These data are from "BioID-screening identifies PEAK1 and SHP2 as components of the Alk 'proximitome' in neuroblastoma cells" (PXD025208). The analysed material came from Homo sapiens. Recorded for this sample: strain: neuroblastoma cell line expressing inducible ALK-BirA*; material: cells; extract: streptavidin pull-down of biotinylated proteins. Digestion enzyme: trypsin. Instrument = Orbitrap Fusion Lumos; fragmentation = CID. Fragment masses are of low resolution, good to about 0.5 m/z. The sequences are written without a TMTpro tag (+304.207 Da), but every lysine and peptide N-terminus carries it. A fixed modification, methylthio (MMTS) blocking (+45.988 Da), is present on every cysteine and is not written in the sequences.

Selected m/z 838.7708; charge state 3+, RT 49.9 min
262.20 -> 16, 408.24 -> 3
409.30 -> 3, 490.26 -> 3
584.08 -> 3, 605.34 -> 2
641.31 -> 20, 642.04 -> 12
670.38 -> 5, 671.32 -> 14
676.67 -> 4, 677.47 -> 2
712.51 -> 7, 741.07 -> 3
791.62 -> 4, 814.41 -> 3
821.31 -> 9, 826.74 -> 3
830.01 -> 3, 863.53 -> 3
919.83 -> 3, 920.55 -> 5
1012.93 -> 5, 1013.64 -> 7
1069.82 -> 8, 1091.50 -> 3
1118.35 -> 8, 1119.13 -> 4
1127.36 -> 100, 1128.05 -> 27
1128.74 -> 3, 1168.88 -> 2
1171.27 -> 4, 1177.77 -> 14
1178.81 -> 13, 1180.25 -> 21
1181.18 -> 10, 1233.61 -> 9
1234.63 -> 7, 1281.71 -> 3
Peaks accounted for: y2 262.20, y4 490.26, b5²⁺ 584.08, b3 605.34, b6²⁺ 641.31, b9²⁺ 741.07, b10²⁺ 791.62, b12²⁺ 863.53, b15²⁺ 1012.93, b16²⁺ 1069.82, y11 1091.50, b17-H2O²⁺ 1118.35, b17²⁺ 1127.36, y13 1233.61, y13 iso1 1234.63, b6 1281.71
Candidate: GNEKEDAAGTSGLGELN(+0.98)SR
Reliability: 99%
PTMs: deamidation on N17
Precursor mass error: +2.0 ppm
Matched intensity: 52%
Bond coverage: 10 of 18
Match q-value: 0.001